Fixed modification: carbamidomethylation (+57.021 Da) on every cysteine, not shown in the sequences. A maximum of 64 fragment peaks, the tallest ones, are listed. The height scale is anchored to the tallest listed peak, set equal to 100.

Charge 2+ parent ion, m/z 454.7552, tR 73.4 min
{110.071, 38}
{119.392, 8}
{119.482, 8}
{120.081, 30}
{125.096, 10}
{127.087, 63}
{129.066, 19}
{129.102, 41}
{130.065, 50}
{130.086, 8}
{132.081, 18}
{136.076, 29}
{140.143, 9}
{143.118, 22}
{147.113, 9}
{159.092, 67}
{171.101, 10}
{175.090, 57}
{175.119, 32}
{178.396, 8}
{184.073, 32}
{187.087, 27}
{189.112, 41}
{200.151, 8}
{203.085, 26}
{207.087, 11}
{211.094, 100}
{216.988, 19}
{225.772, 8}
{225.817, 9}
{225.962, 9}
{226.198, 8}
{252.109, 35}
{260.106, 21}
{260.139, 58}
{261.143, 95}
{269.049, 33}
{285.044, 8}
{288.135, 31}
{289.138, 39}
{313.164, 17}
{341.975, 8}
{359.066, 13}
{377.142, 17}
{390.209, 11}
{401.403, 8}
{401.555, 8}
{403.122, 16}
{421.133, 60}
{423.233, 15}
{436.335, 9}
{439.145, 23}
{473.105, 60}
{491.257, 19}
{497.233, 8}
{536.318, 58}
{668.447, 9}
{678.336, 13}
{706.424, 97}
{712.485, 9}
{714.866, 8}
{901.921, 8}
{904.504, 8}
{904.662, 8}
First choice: AMGIITFR
Confidence: 0.95
Also possible: none close
Matched intensity: 20%
Bond coverage: 5 of 7
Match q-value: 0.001
Protein: GDP-mannose transporter (A0A0F7SI83)
Protein positions: 102-109
Measured neutral mass: 907.496 Da
Order not fixed by the main ion series: A1-M2, T6-F7
Fragment matches: y1+ = 175.119, y3+ = 423.233, y4+ = 536.318, y6+ = 706.424, b2+ = 203.085, b3+ = 260.106, a2+ = 175.090, imm(F) = 120.081

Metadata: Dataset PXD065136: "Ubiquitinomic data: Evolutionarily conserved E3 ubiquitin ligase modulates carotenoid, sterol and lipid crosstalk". The origin of the sample is Phaffia rhodozyma. Sample conditions: strain: CBS 6938; material: cells; time: 12 h culture; extract: K-ε-GG ubiquitin remnant peptide enrichment. Proteins were cut into peptides with trypsin. Spectra were recorded on Q Exactive HF-X using HCD fragmentation.